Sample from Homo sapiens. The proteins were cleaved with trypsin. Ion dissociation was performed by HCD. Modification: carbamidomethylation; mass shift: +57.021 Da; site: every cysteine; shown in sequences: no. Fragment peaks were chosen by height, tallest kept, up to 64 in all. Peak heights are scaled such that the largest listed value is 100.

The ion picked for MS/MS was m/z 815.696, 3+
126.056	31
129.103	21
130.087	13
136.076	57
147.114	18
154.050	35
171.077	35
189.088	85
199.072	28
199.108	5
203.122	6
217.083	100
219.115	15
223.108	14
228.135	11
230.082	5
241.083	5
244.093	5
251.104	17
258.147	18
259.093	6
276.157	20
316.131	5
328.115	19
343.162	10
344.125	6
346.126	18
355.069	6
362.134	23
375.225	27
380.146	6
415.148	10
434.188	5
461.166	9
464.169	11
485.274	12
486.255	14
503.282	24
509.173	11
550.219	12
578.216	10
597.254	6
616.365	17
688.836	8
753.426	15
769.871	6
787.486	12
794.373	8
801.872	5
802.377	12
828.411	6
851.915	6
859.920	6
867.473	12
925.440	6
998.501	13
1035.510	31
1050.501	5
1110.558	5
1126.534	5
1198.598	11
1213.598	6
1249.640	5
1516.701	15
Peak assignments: 147.114 is y1 | 276.157 is y2 | 375.225 is y3 | 503.282 is y4 | 616.365 is y5 | 753.426 is y6 | 867.473 is y7 | 1213.598 is y10 | 688.836 is y11^2 | 859.920 is y14^2 | 925.440 is y15^2 | 217.083 is b2 | 346.126 is b3 | 129.103 is y1-18 | 130.087 is y1-17 | 258.147 is y2-18 | 485.274 is y4-18 | 486.255 is y4-17 | 801.872 is y13-17^2 | 199.072 is b2-18 | 328.115 is b3-18 | 415.148 is b4-18 | 578.216 is b5-18 | 189.088 is a2 | 223.108 is int. SY-28 | 228.135 is int. VQ | 241.083 is int. EE-18 | 244.093 is int. QD | 251.104 is int. SY | 259.093 is int. EE | 343.162 is int. VQD | 362.134 is int. ESY-18 | 380.146 is int. ESY | 136.076 is immonium Y
Match: SEESYMVQDYAQM[Oxidation]NHIQVEK
How sure: medium
Runners-up: SEESYM[Oxidation]VQDYAQMNHIQVEK (very low)
The doubt is over which residue is modified.
Protein match: Rho guanine nucleotide exchange factor 16 (ARHGEF16, Q5VV41)
Residues: 542-561
Organism: Homo sapiens